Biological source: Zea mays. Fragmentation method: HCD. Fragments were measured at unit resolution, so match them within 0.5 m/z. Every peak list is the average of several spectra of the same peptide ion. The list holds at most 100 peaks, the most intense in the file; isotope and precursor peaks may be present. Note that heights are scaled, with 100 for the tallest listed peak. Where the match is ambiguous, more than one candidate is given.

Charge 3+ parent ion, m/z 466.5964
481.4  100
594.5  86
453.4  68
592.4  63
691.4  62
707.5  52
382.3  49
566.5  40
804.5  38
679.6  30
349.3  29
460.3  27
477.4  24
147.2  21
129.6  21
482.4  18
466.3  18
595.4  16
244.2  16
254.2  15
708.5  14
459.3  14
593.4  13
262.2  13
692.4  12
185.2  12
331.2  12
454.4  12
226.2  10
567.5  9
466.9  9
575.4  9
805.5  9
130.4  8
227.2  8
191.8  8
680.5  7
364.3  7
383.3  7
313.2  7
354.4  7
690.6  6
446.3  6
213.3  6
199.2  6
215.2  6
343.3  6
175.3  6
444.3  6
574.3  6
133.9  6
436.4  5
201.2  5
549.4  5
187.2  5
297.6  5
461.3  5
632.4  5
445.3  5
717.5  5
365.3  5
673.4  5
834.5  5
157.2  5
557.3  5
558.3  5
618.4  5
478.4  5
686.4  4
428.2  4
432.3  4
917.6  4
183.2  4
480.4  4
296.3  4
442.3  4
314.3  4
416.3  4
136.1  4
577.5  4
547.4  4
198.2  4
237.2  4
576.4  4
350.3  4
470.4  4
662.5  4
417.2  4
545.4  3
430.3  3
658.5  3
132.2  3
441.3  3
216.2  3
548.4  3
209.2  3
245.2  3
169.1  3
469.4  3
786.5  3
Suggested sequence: RPQVLLVDQSDK (prob. 99%)
Modified residues: none; Calculated monoisotopic mass: 1396.7674 Da; Bond coverage: 10 of 11; Order taken from the database: R1-P2
Assigned peaks:
mz,ion
147.2,y1
226.2,a2
237.2,b2-NH3
244.2,y2-H2O
254.2,b2
262.2,y2
331.2,y3-H2O
349.3,y3
350.3,y3 M+1
364.3,b3-H2O
382.3,b3
383.3,b3 M+1
453.4,a4
459.3,y8 2+ or y4-H2O
460.3,y4-NH3
477.4,y4
478.4,y4 M+1
481.4,b4
482.4,b4 M+1
566.5,a5
574.3,y5-H2O
575.4,y5-NH3
577.5,b5-NH3
592.4,y5
593.4,y5 M+1
594.5,b5
595.4,b5 M+1
691.4,y6
692.4,y6 M+1
707.5,b6
708.5,b6 M+1
804.5,y7
805.5,y7 M+1
917.6,y8